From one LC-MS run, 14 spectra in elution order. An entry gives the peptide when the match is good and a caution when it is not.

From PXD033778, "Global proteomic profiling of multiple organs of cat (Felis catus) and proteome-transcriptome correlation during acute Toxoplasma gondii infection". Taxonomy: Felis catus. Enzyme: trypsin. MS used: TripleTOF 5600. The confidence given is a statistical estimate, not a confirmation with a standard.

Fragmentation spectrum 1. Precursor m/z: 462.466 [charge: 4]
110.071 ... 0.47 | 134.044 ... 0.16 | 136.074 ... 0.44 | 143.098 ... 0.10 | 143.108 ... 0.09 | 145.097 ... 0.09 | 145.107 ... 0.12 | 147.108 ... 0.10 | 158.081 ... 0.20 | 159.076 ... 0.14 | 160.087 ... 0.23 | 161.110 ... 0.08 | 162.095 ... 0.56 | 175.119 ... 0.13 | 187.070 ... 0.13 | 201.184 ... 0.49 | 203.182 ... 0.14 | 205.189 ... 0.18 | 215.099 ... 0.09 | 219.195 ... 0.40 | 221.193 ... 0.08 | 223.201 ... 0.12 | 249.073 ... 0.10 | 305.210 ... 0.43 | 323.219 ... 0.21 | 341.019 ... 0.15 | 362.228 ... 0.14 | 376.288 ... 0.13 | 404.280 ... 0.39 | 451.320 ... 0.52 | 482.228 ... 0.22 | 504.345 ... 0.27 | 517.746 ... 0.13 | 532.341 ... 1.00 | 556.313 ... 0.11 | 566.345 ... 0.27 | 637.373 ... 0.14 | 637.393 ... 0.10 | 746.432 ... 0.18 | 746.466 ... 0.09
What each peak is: 134.044 y1, 249.073 y2, 556.313 b3, 482.228 b6(2+), 517.746 b7(2+), 110.071 Imm-H, 136.074 Imm-Y
Match: [iTRAQ8plex]-HGGYEDAVHSGALDD
Match probability: 90%
PTMs: an iTRAQ 8-plex tag on the N-terminus | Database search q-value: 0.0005 | Protein's organism: Felis catus | Observed mass: 1845.835 Da

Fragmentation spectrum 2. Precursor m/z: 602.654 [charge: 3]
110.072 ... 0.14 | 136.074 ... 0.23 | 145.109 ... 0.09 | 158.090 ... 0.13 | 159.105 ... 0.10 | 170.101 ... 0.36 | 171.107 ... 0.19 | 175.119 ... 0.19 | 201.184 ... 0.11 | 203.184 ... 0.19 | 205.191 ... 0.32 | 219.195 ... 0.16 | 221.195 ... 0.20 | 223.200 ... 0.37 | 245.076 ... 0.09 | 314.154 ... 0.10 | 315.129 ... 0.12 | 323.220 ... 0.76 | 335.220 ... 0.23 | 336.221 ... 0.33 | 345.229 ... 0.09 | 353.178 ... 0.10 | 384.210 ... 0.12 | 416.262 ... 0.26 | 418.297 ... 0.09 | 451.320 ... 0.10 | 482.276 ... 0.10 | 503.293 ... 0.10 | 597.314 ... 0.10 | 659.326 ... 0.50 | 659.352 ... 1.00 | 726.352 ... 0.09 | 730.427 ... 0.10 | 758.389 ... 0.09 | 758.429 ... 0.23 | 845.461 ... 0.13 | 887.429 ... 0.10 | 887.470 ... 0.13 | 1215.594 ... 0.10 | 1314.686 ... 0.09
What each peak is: 175.119 y1, 416.262 y3, 503.293 y4, 730.427 y6, 845.461 y7, 418.297 b1, 158.090 y1-17, 110.072 Imm-H, 136.074 Imm-Y
Match: [iTRAQ8plex]-LNYEHDNISLQR
Match probability: 75%
Runners-up: anything else (confidence 25%)
Observed mass: 1804.940 Da

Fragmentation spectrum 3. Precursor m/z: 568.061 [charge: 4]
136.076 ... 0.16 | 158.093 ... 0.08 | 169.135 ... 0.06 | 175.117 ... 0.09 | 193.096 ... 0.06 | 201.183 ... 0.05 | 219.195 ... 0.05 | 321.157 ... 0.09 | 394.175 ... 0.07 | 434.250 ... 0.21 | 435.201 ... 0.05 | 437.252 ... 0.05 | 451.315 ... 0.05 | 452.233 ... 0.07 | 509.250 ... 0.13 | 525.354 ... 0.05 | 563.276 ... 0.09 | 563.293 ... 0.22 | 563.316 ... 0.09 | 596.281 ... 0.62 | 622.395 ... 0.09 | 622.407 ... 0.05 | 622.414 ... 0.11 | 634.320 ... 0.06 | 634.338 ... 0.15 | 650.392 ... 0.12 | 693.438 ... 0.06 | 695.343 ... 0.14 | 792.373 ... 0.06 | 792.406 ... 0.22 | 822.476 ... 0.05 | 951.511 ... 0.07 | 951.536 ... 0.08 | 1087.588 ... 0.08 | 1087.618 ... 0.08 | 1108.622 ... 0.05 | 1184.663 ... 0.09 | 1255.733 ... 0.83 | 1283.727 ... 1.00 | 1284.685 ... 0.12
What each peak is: 175.117 y1, 452.233 y4, 509.250 y5, 596.281 y6, 695.343 y7, 792.406 y8, 434.250 b1, 563.293 b2, 634.338 b3, 1087.618 b7, 1184.663 b8, 1283.727 b9, 158.093 y1-17, 321.157 y2-17, 435.201 y4-17, 1255.733 a9, 136.076 Imm-Y
Match: [iTRAQ8plex]-EEAPSLRPVPPPVSGGGYR
Match probability: 99%
PTMs: an iTRAQ 8-plex tag on the N-terminus | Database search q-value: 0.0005 | Protein's organism: Felis catus | Observed mass: 2268.215 Da

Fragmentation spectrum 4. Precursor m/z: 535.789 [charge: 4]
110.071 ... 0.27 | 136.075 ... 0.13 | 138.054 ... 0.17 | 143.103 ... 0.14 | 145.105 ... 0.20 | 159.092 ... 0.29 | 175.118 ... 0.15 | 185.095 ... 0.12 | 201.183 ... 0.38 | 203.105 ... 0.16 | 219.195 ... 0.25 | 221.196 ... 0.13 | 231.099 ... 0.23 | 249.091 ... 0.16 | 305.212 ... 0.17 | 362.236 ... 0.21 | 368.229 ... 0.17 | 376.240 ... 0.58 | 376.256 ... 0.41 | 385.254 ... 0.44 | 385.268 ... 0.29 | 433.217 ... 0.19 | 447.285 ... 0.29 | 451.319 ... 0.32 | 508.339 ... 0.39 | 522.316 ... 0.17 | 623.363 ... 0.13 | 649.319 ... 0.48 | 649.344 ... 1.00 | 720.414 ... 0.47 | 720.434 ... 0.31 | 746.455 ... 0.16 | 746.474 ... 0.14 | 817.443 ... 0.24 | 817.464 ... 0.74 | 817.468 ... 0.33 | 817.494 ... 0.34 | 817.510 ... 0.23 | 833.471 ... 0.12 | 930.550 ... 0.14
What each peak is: 175.118 y1, 385.254 y3, 522.316 y4, 623.363 y5, 720.414 y6, 817.468 y7, 930.550 y8, 447.285 b2, 649.344 b4, 833.471 b6, 368.229 y3-17, 433.217 internal-PPTH, 110.071 Imm-H, 305.212 intact tag
Match: [iTRAQ8plex]-AASDIAM[Oxidation]TELPPTHPIR
Match probability: 99%
PTMs: an iTRAQ 8-plex tag on the N-terminus and oxidation on M7 | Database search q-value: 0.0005 | Protein's organism: Felis catus | Observed mass: 2139.127 Da

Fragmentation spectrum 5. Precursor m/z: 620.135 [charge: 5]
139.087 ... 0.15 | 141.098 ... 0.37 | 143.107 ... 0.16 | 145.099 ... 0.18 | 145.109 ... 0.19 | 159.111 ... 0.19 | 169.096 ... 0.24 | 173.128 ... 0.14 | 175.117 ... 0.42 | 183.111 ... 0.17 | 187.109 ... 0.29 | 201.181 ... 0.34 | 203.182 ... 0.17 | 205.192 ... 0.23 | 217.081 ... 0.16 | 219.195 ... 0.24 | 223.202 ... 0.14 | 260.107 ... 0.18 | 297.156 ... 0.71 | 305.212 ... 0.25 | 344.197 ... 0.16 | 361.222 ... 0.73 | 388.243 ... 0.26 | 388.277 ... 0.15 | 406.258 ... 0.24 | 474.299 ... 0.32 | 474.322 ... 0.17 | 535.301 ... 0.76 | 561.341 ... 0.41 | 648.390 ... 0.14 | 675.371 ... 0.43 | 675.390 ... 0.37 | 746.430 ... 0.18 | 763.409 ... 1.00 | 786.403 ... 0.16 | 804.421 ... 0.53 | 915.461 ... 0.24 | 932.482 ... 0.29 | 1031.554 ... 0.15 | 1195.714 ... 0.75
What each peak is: 175.117 y1, 361.222 y3, 474.299 y4, 561.341 y5, 675.371 y6, 804.421 y7, 932.482 y8, 1031.554 y9, 406.258 b1, 535.301 b2, 648.390 b3, 763.409 b4, 1195.714 b5, 746.430 b8(2+), 344.197 y3-17, 786.403 y7-18, 915.461 y8-17, 159.111 internal-SV-28, 169.096 internal-PA, 187.109 internal-SV, 217.081 internal-TD, 260.107 internal-QM, 297.156 internal-PAQ, 305.212 intact tag
Match: [iTRAQ8plex]-TEIDK[iTRAQ8plex]PAQMQVTDVQENSISVR
Match probability: 99%
PTMs: an iTRAQ 8-plex tag on the N-terminus and an iTRAQ 8-plex tag on K5 | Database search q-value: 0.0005 | Protein's organism: Felis catus | Observed mass: 3095.639 Da

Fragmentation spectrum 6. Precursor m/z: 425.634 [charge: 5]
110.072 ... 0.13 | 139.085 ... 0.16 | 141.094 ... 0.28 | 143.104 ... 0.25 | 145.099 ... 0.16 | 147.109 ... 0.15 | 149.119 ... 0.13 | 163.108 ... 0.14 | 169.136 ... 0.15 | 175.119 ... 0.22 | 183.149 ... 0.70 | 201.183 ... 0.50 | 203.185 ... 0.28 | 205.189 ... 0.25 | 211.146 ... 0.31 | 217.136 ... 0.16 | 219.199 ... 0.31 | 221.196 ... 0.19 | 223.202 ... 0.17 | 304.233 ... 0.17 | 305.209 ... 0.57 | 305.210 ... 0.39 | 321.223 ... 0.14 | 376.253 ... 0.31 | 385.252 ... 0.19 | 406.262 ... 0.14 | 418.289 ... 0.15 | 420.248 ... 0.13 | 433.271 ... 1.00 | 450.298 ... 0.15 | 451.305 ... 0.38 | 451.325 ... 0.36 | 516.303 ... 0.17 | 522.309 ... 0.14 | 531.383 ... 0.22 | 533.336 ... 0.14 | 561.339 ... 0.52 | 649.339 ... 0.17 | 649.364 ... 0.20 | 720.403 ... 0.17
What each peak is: 175.119 y1, 385.252 y3, 522.309 y4, 720.403 y6, 376.253 b1, 649.339 b4, 516.303 b3-18, 110.072 Imm-H, 305.209 intact tag
Match: [iTRAQ8plex]-AASDIAMTELPPTHPIR
Match probability: 90%
PTMs: an iTRAQ 8-plex tag on the N-terminus | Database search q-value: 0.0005 | Protein's organism: Felis catus | Observed mass: 2123.134 Da

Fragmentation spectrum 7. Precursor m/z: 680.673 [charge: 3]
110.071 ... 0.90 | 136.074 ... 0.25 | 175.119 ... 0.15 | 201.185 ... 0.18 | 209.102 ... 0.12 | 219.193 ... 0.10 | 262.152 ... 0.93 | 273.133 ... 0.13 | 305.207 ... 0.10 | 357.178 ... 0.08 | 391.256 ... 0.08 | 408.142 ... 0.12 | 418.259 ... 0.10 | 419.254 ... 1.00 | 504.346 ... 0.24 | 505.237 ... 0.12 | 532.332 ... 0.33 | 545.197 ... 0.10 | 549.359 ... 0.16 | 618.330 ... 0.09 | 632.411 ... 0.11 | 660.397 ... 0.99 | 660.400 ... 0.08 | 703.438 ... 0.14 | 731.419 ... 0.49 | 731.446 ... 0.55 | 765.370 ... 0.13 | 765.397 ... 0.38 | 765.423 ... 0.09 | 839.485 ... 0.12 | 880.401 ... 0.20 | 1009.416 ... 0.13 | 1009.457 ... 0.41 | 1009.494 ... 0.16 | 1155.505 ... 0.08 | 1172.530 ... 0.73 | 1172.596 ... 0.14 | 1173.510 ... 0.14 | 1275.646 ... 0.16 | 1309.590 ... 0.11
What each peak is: 175.119 y1, 262.152 y2, 505.237 y4, 618.330 y5, 765.397 y6, 880.401 y7, 1009.457 y8, 1172.530 y9, 1309.590 y10, 419.254 b1, 532.332 b2, 660.397 b3, 731.446 b4, 1275.646 b8, 1155.505 y9-17, 391.256 a1, 504.346 a2, 632.411 a3, 703.438 a4, 209.102 internal-AH, 357.178 internal-LQD, 408.142 internal-YED, 545.197 internal-HYED, 110.071 Imm-H, 136.074 Imm-Y
Match: [iTRAQ8plex]-NLQAHYEDFLQDSR
Match probability: 99%
PTMs: an iTRAQ 8-plex tag on the N-terminus | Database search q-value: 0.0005 | Protein's organism: Felis catus | Observed mass: 2038.997 Da

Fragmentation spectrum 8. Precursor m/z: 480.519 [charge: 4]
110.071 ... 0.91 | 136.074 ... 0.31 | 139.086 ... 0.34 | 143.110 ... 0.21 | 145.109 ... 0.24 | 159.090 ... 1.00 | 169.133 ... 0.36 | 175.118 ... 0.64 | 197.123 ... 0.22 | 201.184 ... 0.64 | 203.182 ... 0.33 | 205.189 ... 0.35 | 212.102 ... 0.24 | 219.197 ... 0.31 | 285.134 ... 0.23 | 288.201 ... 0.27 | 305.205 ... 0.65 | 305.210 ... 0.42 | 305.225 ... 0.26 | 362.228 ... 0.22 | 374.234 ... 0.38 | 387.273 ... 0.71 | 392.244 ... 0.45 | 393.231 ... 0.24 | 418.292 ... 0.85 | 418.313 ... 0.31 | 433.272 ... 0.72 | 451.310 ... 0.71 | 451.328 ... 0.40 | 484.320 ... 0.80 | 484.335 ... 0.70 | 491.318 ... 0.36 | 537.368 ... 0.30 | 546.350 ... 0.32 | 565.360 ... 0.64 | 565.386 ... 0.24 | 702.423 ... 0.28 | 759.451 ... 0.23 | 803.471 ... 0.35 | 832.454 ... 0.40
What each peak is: 175.118 y1, 288.201 y2, 387.273 y3, 484.320 y4, 418.292 b1, 565.360 b2, 702.423 b3, 803.471 b4, 393.231 b4-18(2+), 537.368 a2, 110.071 Imm-H, 305.210 intact tag
Match: [iTRAQ8plex]-IFHTVTTTDDPVIR
Match probability: 99%
PTMs: an iTRAQ 8-plex tag on the N-terminus | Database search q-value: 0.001 | Protein's organism: Felis catus | Observed mass: 1918.047 Da

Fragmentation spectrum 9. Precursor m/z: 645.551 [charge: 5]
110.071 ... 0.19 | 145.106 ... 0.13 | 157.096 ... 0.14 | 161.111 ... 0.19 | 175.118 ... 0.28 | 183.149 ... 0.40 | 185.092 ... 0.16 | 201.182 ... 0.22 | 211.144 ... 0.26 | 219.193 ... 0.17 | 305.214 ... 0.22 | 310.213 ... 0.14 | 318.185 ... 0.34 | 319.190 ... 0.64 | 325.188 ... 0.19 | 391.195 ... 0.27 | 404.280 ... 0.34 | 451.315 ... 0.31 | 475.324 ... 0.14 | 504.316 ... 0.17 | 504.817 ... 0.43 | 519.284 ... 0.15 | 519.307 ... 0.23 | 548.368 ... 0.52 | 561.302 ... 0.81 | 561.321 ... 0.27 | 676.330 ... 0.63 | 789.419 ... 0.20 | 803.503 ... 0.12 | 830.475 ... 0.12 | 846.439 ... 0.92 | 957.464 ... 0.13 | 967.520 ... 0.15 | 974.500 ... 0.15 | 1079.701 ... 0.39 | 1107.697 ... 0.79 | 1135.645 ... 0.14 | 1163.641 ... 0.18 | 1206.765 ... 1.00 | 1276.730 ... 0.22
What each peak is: 175.118 y1, 391.195 y3, 561.302 y5, 676.330 y6, 789.419 y7, 846.439 y8, 974.500 y9, 404.280 b1, 519.307 b2, 504.817 b4(2+), 1107.697 b5, 1206.765 b6, 957.464 y9-17, 1079.701 a5, 157.096 internal-GV, 183.149 internal-PL-28, 211.144 internal-PL, 310.213 internal-VPL, 305.214 intact tag
Match: [iTRAQ8plex]-VDK[iTRAQ8plex]GVVPLAGTDGETTTQGLDGLSER
Match probability: 85%
Runners-up: anything else (confidence 15%)
PTMs: an iTRAQ 8-plex tag on the N-terminus and an iTRAQ 8-plex tag on K3 | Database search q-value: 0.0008 | Protein's organism: Felis catus | Observed mass: 3222.719 Da

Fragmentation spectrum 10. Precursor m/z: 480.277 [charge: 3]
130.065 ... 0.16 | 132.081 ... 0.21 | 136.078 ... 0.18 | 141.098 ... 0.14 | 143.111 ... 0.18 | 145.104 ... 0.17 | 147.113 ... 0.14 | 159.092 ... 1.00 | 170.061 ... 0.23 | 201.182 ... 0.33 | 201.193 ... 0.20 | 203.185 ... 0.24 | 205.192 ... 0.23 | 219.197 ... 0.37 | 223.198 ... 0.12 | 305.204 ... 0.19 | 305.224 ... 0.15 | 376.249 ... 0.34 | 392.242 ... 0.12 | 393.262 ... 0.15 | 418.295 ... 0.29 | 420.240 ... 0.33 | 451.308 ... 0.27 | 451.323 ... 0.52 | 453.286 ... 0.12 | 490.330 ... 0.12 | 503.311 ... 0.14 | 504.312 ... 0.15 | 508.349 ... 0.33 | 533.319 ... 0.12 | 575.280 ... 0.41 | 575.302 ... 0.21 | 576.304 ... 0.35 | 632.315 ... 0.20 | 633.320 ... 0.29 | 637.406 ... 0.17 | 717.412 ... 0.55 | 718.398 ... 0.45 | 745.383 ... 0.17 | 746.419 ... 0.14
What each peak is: none made
Match: none found
Observed mass: 1437.809 Da

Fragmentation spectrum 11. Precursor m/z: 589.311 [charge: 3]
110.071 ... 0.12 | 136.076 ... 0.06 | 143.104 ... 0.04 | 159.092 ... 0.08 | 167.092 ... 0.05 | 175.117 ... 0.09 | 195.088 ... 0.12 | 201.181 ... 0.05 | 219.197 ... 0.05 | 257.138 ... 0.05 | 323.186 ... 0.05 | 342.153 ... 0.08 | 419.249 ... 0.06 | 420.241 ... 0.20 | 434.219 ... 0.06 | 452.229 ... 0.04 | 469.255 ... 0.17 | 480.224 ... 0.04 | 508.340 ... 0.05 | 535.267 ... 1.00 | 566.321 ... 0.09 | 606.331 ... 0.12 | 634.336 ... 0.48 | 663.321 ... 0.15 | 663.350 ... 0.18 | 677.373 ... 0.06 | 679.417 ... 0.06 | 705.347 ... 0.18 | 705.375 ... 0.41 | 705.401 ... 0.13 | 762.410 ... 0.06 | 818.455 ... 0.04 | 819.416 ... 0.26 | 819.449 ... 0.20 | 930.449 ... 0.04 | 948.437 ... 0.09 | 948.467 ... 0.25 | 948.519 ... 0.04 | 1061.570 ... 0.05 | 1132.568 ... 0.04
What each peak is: 175.117 y1, 469.255 y3, 762.410 y6, 819.416 y7, 948.467 y8, 1061.570 y9, 1132.568 y10, 420.241 b1, 535.267 b2, 634.336 b3, 705.375 b4, 818.455 b5, 452.229 y3-17, 930.449 y8-18, 606.331 a3, 677.373 a4, 167.092 internal-GH-28, 195.088 internal-GH, 342.153 internal-GHF, 110.071 Imm-H
Match: [iTRAQ8plex]-DDVALEGVGHFFR
Match probability: 99%
PTMs: an iTRAQ 8-plex tag on the N-terminus | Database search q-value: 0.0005 | Observed mass: 1764.911 Da

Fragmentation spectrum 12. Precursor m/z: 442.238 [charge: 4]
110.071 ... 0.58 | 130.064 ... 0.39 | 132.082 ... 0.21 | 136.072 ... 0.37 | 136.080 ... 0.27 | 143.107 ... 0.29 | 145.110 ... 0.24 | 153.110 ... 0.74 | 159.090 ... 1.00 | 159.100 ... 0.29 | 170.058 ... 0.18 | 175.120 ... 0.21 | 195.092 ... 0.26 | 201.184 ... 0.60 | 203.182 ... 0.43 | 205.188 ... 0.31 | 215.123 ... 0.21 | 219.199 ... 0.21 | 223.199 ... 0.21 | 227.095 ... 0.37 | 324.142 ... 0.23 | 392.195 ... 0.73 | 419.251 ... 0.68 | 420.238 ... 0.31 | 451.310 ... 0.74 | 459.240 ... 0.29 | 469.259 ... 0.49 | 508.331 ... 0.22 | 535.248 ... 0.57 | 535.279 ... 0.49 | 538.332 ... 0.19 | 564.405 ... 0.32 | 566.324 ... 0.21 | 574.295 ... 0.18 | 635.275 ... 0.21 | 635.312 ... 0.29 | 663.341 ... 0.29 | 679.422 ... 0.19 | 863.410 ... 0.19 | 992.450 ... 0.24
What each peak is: 175.120 y1, 469.259 y3, 663.341 y5, 420.238 b1, 110.071 Imm-H
Match: [iTRAQ8plex]-DDVALEGVGHFFR
Match probability: 85%
Runners-up: anything else (confidence 15%)
PTMs: an iTRAQ 8-plex tag on the N-terminus | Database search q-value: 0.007 | Observed mass: 1764.923 Da

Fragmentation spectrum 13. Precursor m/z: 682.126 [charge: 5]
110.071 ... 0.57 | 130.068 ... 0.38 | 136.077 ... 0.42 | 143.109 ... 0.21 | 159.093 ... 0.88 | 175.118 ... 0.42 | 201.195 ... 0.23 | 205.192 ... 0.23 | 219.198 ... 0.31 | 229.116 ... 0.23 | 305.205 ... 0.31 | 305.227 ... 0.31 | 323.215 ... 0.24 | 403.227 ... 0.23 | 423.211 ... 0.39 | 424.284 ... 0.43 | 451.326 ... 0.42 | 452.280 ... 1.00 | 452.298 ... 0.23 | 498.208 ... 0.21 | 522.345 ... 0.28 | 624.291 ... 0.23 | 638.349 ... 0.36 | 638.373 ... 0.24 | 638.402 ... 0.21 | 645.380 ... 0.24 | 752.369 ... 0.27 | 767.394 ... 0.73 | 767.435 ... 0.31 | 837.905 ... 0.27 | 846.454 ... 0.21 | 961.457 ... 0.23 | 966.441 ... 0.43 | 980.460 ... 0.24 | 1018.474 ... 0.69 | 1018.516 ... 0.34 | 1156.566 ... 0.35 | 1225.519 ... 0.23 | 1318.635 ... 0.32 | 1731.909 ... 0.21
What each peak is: 175.118 y1, 403.227 y3, 961.457 y8, 1018.474 y9, 980.460 y18(2+), 452.280 b1, 638.349 b2, 767.394 b3, 424.284 a1, 229.116 internal-EV, 110.071 Imm-H, 136.077 Imm-Y, 159.093 Imm-W
Match: [iTRAQ8plex]-FWEVISDEHGIDPTGTYHGDSDLQLDR
Match probability: 90%
PTMs: an iTRAQ 8-plex tag on the N-terminus | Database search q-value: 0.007 | Protein's organism: Felis catus | Observed mass: 3405.594 Da

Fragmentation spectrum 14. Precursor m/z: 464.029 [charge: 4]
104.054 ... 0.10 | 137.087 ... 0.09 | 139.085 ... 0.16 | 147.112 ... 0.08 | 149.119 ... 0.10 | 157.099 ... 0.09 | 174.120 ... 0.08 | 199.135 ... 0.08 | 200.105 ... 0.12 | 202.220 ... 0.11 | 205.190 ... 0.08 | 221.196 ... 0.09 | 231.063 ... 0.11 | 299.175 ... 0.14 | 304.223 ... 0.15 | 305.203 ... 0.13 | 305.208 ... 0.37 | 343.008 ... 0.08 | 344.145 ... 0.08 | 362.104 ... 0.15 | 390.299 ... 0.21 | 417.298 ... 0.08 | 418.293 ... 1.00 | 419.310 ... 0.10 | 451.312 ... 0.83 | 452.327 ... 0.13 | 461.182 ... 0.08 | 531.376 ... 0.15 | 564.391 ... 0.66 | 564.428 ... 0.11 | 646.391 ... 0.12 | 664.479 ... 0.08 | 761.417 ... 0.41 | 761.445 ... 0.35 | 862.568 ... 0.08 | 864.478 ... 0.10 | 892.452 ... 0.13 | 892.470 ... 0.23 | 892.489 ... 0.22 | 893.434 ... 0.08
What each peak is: 451.312 y1, 564.391 y2, 862.568 y5, 418.293 b1, 531.376 b2, 646.391 b3, 761.445 b4, 892.470 b5, 390.299 a1, 864.478 a5, 344.145 internal-IDD, 104.054 Imm-M, 305.208 intact tag
Match: [iTRAQ8plex]-LIDDMVAQVLK[iTRAQ8plex]
Match probability: 99%
PTMs: an iTRAQ 8-plex tag on the N-terminus and an iTRAQ 8-plex tag on K11 | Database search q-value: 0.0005 | Protein's organism: Felis catus | Observed mass: 1852.087 Da